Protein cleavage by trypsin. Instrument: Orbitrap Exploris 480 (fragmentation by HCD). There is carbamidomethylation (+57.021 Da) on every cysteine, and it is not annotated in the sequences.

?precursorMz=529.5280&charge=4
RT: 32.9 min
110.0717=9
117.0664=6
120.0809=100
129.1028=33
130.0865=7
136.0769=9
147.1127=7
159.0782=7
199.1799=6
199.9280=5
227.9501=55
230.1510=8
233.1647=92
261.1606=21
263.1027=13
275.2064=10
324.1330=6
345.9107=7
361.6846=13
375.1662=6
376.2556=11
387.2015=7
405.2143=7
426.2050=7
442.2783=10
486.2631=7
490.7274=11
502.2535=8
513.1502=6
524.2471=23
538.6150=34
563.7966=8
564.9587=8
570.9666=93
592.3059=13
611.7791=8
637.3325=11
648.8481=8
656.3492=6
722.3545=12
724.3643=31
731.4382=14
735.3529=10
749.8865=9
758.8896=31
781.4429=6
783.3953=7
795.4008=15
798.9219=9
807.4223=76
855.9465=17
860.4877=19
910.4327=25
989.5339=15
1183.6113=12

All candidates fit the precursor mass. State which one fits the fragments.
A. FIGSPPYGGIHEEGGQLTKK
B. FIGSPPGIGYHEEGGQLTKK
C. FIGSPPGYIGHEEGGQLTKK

C: FIGSPPGYIGHEEGGQLTKK.

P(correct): 99%
Identified fragments: 110.0717: H immonium, 120.0809: F immonium, 129.1028: y1-H2O, 130.0865: y1-NH3, 136.0769: Y immonium, 147.1127: y1, 230.1510: TK internal, 233.1647: a2, 261.1606: b2, 275.2064: y2, 324.1330: GHE internal, 376.2556: y3, 387.2015: b4-H2O, 405.2143: b4, 486.2631: y9-H2O++, 538.6150: y15+++, 563.7966: b11++, 570.9666: y16+++, 592.3059: y11++, 648.8481: y12++, 656.3492: b7, 731.4382: y7, 749.8865: y14-H2O++, 758.8896: y14++, 807.4223: y15++, 855.9465: y16++, 860.4877: y8, 989.5339: y9, 1183.6113: y11